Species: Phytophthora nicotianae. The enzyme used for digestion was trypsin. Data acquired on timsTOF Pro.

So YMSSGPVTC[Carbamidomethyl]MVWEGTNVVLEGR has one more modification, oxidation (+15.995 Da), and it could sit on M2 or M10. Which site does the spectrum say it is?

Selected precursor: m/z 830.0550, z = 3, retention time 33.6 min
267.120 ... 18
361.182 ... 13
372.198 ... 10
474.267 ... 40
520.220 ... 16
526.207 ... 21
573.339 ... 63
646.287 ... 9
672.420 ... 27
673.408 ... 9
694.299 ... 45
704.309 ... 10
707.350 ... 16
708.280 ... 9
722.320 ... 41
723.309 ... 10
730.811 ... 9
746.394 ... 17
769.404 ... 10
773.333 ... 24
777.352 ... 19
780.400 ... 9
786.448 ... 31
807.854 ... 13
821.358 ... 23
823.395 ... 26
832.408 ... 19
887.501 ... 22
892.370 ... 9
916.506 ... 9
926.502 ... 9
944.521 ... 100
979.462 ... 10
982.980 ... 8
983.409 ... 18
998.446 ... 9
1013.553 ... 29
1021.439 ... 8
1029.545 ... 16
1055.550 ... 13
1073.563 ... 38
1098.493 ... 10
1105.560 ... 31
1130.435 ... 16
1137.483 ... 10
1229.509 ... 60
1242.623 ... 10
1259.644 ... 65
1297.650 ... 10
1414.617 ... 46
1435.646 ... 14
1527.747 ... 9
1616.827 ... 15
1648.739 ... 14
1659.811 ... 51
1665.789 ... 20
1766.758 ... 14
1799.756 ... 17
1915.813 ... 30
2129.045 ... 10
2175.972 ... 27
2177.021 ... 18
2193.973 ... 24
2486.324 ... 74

Ion evidence (b5 at 526.207, b7 at 722.320 and y14 at 1665.789) fits M10, not M2. The location is M10: YMSSGPVTC[Carbamidomethyl]M[Oxidation]VWEGTNVVLEGR.

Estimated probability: 0.99
Explained peaks: 361.182 [y3], 474.267 [y4], 573.339 [y5], 786.448 [y7], 887.501 [y8], 944.521 [y9], 1073.563 [y10], 1259.644 [y11], 1665.789 [y14], 526.207 [b5], 722.320 [b7], 983.409 [b9], 1130.435 [b10], 1229.509 [b11], 1915.813 [b17], 926.502 [y9-H2O], 1055.550 [y10-H2O], 1242.623 [y11-NH3], 1648.739 [y14-NH3], 2177.021 [y20-NH3], 704.309 [b7-H2O], 267.120 [a2]